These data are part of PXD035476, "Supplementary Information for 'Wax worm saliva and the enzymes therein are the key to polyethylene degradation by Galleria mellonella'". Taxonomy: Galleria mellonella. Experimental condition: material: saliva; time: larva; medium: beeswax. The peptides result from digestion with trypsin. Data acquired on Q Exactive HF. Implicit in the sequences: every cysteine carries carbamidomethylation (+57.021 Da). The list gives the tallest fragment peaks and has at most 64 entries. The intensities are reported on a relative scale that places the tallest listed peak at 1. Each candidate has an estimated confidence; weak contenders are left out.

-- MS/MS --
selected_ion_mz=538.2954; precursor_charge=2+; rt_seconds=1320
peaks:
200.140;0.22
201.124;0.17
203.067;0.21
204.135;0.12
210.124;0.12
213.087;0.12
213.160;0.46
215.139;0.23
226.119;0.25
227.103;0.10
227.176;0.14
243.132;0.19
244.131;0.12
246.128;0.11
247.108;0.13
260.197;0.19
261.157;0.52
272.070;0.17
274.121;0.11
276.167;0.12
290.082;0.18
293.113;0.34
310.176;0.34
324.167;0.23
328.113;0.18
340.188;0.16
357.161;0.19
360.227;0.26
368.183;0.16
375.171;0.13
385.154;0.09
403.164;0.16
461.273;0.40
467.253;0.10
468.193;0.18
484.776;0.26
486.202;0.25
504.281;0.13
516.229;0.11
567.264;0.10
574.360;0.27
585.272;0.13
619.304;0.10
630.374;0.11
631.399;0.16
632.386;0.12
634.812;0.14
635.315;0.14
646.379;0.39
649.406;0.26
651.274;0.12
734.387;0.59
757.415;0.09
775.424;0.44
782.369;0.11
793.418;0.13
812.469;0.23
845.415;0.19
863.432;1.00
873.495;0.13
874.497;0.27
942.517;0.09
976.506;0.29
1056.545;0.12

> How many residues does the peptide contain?
Residues: 9.

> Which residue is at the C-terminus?
It is lysine (K).

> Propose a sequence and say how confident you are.
VLECLTVNK, 99%

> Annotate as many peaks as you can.
b2 213.160 | y2-NH3 244.131 | y2 261.157 | internal-CLT-H2O 357.161 | y3 360.227 | internal-CLT 375.171 | internal-LEC-H2O 385.154 | internal-LEC 403.164 | y4 461.273 | y5 574.360 | y6 734.387 | y7-H2O 845.415 | y7 863.432

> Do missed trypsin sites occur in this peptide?
No missed sites.

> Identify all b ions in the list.
b2.

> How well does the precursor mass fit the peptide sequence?
m/z calculated: 538.2944. Resulting error: +1.8 ppm.